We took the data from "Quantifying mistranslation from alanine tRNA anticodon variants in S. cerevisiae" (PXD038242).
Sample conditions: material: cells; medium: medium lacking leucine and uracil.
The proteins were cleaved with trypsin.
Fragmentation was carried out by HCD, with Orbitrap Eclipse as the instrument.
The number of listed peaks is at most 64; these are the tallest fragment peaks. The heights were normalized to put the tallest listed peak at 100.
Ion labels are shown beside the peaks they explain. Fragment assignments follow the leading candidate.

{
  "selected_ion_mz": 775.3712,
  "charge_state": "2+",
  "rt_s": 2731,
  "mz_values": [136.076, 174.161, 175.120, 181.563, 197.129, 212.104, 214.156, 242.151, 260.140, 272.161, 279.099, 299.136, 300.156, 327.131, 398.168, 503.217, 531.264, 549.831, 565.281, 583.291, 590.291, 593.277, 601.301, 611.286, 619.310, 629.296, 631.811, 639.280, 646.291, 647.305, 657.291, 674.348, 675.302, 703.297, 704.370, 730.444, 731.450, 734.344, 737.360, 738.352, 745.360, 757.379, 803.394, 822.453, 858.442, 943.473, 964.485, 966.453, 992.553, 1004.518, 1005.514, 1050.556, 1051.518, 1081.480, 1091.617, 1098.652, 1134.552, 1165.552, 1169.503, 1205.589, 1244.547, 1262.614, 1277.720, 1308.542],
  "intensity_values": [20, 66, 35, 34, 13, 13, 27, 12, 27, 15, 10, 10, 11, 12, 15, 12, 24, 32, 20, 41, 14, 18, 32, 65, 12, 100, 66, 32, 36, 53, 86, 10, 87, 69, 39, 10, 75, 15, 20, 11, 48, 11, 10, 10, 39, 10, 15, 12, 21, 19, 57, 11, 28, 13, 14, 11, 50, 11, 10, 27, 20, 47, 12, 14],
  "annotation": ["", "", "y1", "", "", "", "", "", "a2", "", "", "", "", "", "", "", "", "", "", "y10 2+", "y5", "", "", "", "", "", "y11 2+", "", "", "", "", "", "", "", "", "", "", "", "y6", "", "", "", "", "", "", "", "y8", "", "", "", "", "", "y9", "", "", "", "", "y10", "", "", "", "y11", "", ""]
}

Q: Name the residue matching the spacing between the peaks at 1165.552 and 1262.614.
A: Gap: 97.062 | Match: proline (P) | Residue mass: 97.053

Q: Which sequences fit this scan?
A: TWPNSGK[+42.0106]FTDAQR
Est. probability: 90%
Could also be: nothing close

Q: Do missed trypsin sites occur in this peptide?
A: Count: 0.

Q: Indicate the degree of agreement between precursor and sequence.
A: The m/z should be 775.3733 in theory, so the error is -2.7 ppm.

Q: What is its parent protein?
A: Intermediate cleaving peptidase 55 (ICP55, P40051), residues 342 to 354.